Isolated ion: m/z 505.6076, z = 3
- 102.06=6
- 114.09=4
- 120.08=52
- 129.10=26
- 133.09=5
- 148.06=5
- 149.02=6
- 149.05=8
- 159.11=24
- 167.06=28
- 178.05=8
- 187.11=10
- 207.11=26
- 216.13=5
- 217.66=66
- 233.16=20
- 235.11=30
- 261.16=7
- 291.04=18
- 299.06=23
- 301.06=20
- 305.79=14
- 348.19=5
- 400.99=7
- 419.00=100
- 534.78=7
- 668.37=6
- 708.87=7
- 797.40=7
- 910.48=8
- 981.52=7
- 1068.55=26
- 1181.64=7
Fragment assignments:
668.37 → y5
797.40 → y6 +E
910.48 → y7 +L
981.52 → y8 +A
1068.55 → y9 +S
534.78 → y9^2
1181.64 → y10 +L
187.11 → b2 +VS
129.10 → y1-18
261.16 → y4-18^2
159.11 → a2
348.19 → internal SFL
102.06 → imm E
120.08 → imm F
Best hit: VSFLSALEEYTKK
Certainty: high
Formula: C70H111N15O22; Protein: Apolipoprotein A-I (APOA1, P02647); Residues: 251-263; Species: Homo sapiens

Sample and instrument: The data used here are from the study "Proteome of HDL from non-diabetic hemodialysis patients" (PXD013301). Organism: Homo sapiens. The sample: material: HDL from plasma; clinical group: healthy control (potential kidney donor). Protease: trypsin. Mass spectrometer used: Q Exactive.